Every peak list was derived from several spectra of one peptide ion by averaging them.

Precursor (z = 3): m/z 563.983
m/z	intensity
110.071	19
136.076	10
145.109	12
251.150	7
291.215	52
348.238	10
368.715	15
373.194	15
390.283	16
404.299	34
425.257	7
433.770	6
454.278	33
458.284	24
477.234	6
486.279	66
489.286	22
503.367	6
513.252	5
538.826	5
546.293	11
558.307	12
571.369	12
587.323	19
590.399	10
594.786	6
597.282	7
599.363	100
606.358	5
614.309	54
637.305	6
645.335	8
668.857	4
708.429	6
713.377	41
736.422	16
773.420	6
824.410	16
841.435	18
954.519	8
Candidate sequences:
  [iTRAQ4plex]-NNLIHLQVC[Carbamidomethyl]YK[iTRAQ4plex] (prob. 99%)
Theoretical neutral mass: 1688.9276 Da
Matched intensity: 79%
Bonds covered: 9 of 10
Peaks accounted for:
  110.071 immonium H
  136.076 immonium Y
  145.109 whole tag
  251.150 internal-IH
  291.215 y1
  368.715 b5(2+)
  373.194 b2
  425.257 b6(2+)
  454.278 y2
  458.284 a3
  486.279 b3
  489.286 b7(2+)
  546.293 y7(2+)
  558.307 precursor-NH3(3+)
  571.369 a4
  597.282 y3-NH3
  599.363 b4
  614.309 y3
  708.429 a5
  713.377 y4
  736.422 b5
  824.410 y5-NH3
  841.435 y5
  954.519 y6

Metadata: Organism of origin: Plasmodium falciparum. Fragmentation | HCD.